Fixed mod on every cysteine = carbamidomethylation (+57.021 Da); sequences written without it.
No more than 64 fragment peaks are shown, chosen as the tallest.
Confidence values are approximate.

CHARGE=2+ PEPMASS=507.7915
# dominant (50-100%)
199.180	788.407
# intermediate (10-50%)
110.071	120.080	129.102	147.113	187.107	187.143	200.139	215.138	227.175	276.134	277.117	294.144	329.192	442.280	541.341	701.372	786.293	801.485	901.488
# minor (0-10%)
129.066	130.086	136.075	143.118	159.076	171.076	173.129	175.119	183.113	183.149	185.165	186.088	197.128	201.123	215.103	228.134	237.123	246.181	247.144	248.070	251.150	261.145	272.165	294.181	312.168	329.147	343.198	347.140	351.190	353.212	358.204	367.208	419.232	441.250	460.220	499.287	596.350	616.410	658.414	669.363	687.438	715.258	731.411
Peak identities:
- y1, 175.119
- y3, 329.192
- y4, 442.280
- y5, 541.341
- y6, 701.372
- y6^2, 351.190
- y7, 788.407
- y8, 901.488
- b2, 227.175
- y3-NH3, 312.168
- a2, 199.180
- int. SCV, 347.140
- int. LSCV, 460.220
Proposed sequence: LLSCVLGPR
Assignment confidence: secure
Modifications: only the fixed ones; Calculated monoisotopic mass: 1013.5692 Da; Error: -0.7 ppm; Intensity explained: 39%; Cleavages seen: 7 of 8; Protein: Phosphatidylserine lipase ABHD16A (A0A8C2M5Z4); Location: 4-12; Observed mass: 1013.568 Da; Stretches of unproven order: G7-P8

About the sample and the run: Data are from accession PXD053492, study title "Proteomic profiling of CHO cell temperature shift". The sample material stems from Cricetulus griseus. Sample conditions: strain: CHO-K1 (monoclonal antibody producing); material: cells; medium: SFM-II; treatment: 37 °C (no shift). For digestion, trypsin was used. Acquisition details: instrument Orbitrap Eclipse, fragmentation HCD.